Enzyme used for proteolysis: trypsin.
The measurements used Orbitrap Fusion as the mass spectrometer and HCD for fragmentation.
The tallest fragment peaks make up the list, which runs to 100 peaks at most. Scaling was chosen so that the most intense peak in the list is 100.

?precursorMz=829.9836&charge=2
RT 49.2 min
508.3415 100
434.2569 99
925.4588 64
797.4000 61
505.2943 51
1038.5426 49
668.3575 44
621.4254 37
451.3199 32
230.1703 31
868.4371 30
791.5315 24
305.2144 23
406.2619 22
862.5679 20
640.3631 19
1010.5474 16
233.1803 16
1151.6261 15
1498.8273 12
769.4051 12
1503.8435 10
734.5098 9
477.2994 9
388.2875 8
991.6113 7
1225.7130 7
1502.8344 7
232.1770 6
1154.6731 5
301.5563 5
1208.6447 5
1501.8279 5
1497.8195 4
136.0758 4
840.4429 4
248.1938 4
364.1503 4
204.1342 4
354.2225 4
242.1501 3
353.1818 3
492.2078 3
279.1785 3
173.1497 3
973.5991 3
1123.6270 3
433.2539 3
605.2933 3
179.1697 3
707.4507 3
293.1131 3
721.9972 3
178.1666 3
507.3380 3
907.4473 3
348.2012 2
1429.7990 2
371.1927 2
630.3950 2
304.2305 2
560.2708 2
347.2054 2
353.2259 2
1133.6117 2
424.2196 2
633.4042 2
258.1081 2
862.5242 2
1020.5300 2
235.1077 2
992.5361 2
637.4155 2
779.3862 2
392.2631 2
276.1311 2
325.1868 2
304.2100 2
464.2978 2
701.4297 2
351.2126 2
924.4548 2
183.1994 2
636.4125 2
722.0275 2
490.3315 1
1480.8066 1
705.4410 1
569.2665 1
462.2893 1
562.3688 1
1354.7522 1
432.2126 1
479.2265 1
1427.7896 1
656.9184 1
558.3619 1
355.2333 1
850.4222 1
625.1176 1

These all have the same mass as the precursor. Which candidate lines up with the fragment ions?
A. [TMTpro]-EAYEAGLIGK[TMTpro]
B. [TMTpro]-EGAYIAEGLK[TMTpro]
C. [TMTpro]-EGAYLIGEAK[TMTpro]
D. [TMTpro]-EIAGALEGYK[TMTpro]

A, peptide [TMTpro]-EAYEAGLIGK[TMTpro]. Ion types: b and y; matched: 18 for A, 6 for B, 4 for C and 4 for D.

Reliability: 99%
Fragment matches: 451.3199 is y_1+, 508.3415 is y_2+, 621.4254 is y_3+, 734.5098 is y_4+, 791.5315 is y_5+, 862.5679 is y_6+, 991.6113 is y_7+, 1154.6731 is y_8+, 1225.7130 is y_9+, 434.2569 is b_1+, 505.2943 is b_2+, 668.3575 is b_3+, 797.4000 is b_4+, 868.4371 is b_5+, 925.4588 is b_6+, 1038.5426 is b_7+, 1151.6261 is b_8+, 1208.6447 is b_9+, 490.3315 is y_2-H2O+, 973.5991 is y_7-H2O+, 779.3862 is b_4-H2O+, 850.4222 is b_5-H2O+, 907.4473 is b_6-H2O+, 1020.5300 is b_7-H2O+, 1133.6117 is b_8-H2O+, 406.2619 is a_1+, 477.2994 is a_2+, 640.3631 is a_3+, 769.4051 is a_4+, 840.4429 is a_5+, 1010.5474 is a_7+, 1123.6270 is a_8+, 235.1077 is int AY, 242.1501 is int AGL, 258.1081 is int EAG, 293.1131 is int YE, 355.2333 is int AGLI, 364.1503 is int AYE, 371.1927 is int EAGL, 136.0758 is Imm-Y, 305.2144 is cleaved tag